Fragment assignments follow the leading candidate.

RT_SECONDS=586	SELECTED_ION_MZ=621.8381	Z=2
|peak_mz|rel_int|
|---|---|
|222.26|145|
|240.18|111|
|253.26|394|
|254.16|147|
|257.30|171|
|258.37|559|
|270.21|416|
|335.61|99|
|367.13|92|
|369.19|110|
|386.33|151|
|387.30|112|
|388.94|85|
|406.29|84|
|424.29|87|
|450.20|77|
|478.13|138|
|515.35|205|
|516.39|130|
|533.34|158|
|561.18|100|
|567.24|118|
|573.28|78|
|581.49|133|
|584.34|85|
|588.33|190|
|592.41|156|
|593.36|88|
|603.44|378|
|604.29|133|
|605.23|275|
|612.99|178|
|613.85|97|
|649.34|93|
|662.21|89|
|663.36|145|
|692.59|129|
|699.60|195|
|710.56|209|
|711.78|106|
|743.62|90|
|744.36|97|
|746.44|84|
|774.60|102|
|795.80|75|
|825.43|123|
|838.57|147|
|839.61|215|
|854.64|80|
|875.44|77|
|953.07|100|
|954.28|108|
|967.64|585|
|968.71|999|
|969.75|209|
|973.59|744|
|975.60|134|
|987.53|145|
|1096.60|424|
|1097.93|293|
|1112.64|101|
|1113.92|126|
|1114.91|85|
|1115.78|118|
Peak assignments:
533.34 → y4
662.21 → y5
973.59 → y8
270.21 → b2
581.49 → b5
710.56 → b6
839.61 → b7
968.71 → b8
1096.60 → b9
257.30 → y2-H2O
386.33 → y3-H2O
515.35 → y4-H2O
1112.64 → y9-NH3
253.26 → b2-NH3
450.20 → b4-H2O
692.59 → b6-H2O
612.99 → precursor-H2O^2
969.75 → b8 13C
First choice: LRPTLQ(deam)EEQK, 99%
Monoisotopic mass: 1241.6616 Da | Intensity explained: 43% | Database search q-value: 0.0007 | Source protein: Caprin family member 2 (Caprin2, A0ABK0M449) | Location: 450-459 | Organism: Rattus norvegicus | Order not fixed by the main ion series: L1-R2, P3-L5

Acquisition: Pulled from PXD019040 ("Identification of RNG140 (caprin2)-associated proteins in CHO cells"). Organism: Rattus norvegicus. The study looks for proteins that associate with the RNA-binding protein RNG140 (caprin2), which is involved in translational regulation. CHO cells stably expressing GFP or RNG140-GFP were immunoprecipitated with anti-GFP, and the co-precipitated proteins were identified by mass spectrometry. Sample conditions: strain: CHO; material: cells; genotype: stable expression of RNG140-GFP; treatment: anti-GFP immunoprecipitation; extract: immunoprecipitate, in-gel trypsin digest. Protein cleavage by trypsin. Source instrument: LTQ Orbitrap Elite. Fragment m/z values are accurate only to about 0.5.